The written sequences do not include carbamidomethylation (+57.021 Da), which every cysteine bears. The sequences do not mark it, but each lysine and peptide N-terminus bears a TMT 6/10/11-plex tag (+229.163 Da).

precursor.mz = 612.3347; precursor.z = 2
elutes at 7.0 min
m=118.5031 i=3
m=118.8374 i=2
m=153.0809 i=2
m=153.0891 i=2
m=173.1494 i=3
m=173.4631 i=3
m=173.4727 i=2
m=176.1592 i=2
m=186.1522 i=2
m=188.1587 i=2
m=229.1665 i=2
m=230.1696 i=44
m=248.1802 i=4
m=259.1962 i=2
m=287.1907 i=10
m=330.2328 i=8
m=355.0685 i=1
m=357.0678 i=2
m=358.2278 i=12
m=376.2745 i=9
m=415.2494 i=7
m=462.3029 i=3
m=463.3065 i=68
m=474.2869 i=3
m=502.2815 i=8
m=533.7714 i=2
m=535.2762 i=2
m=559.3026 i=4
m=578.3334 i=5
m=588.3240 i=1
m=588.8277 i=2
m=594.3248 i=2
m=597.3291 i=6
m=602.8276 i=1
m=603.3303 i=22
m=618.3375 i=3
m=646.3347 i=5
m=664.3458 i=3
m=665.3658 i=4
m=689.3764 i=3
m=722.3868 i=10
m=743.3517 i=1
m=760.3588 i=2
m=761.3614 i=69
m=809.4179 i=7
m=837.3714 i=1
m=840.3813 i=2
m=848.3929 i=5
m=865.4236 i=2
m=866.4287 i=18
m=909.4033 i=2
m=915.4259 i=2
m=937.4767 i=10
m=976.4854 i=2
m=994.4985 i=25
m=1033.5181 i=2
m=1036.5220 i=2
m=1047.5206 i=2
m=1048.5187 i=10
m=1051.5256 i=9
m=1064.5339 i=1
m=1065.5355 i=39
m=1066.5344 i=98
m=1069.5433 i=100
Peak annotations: 376.2745 (y1+ +K); 463.3065 (y2+ +S); 578.3334 (y3+ +D); 665.3658 (y4+ +S); 722.3868 (y5+ +G); 809.4179 (y6+ +S); 937.4767 (y8+ +AG); 287.1907 (b1+ +G); 358.2278 (b2+ +A); 415.2494 (b3+ +G); 502.2815 (b4+ +S); 559.3026 (b5+ +G); 646.3347 (b6+ +S); 761.3614 (b7+ +D); 848.3929 (b8+ +S); 743.3517 (b7-H2O+); 259.1962 (a1+); 330.2328 (a2+); 474.2869 (a4+); 618.3375 (a6+); 603.3303 (precursor-H2O++); 230.1696 (intact tag)
Candidates, best first:
1. GAGSGSDSK [very strong]
Precursor error: -0.9 ppm | Bond coverage: 8 of 8 | Organism: Chaetomium thermophilum | Order not shown by the fragments: none

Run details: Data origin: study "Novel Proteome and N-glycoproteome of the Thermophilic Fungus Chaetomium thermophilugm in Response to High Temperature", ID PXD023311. Material from Thermochaetoides thermophila was analysed. The proteins underwent trypsin digestion. Instrument: Q Exactive Plus, HCD.